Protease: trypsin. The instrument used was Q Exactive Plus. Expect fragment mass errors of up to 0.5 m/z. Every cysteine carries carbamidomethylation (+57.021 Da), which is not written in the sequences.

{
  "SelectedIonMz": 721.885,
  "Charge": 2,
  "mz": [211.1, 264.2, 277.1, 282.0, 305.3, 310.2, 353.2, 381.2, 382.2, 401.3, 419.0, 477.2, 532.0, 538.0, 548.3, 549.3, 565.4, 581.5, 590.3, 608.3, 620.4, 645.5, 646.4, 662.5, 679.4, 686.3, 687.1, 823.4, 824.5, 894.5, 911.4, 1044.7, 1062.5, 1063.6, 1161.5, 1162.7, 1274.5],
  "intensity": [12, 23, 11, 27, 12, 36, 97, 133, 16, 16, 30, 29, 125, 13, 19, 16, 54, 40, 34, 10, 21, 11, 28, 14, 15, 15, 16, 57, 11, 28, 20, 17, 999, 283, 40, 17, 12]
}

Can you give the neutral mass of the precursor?
1441.755 Da. Working: subtract the proton mass 1.00728 from the m/z, then multiply by 2.

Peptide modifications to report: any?
No modification to report.

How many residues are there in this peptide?
It contains 15 residues.

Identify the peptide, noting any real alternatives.
1) APLVPAAYQGPSSGK (prob. 99%)

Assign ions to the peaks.
1062.5,y11
1063.6,y11 13C
381.2,b4
532.0,y6 or y11^2
353.2,a4
823.4,y8
1161.5,y12
581.5,y12^2
282.0,b3
264.2,b3-H2O
620.4,b7
911.4,b9
1162.7,y12 13C
382.2,b4 13C
824.5,y8 13C

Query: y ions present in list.
y8, y11 and y12.

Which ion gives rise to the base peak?
Ion: y11. m/z: 1062.5. Corresponds to the last 11 residues (PAAYQGPSSGK), charge 1+.

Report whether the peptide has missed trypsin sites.
None present.

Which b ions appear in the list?
b3, b4, b7 and b9.